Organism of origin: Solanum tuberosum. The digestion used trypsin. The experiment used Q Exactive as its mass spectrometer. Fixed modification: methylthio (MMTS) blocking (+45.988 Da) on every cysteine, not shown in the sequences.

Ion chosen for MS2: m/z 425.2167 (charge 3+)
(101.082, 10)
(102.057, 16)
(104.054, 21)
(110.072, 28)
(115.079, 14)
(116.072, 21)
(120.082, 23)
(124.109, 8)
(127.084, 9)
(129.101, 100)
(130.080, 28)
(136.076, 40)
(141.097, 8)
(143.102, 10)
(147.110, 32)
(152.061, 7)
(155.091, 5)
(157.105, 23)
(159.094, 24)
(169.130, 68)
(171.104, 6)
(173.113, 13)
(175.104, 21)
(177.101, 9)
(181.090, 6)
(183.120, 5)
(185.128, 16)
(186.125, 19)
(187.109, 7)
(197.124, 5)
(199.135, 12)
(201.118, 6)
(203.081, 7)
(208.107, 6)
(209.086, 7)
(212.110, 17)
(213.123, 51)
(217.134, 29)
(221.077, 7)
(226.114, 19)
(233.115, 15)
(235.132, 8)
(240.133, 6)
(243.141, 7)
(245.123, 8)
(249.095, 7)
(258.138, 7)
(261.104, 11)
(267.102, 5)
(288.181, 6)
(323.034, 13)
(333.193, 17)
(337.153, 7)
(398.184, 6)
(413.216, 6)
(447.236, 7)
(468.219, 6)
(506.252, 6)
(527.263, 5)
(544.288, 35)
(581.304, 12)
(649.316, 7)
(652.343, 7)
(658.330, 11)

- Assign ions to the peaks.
  y1 +K at 147.11, y2 +W at 333.19, y3 +N at 447.24, y4 +P at 544.29, y5 +N at 658.33, y1-H2O at 129.10, y4-NH3 at 527.26, y8-H2O^2 at 506.25, a2 at 217.13, immonium M at 104.05, immonium W at 159.09

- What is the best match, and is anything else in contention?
  LMENKNPNWK - 99%

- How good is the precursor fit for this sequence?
  Calculated m/z 425.2168 implies an error of -0.2 ppm.

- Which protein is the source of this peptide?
  Lectin (KY290_025618, A0ABQ7UW31), residues 143 to 152; the same sequence is also encoded elsewhere (other genes: 1).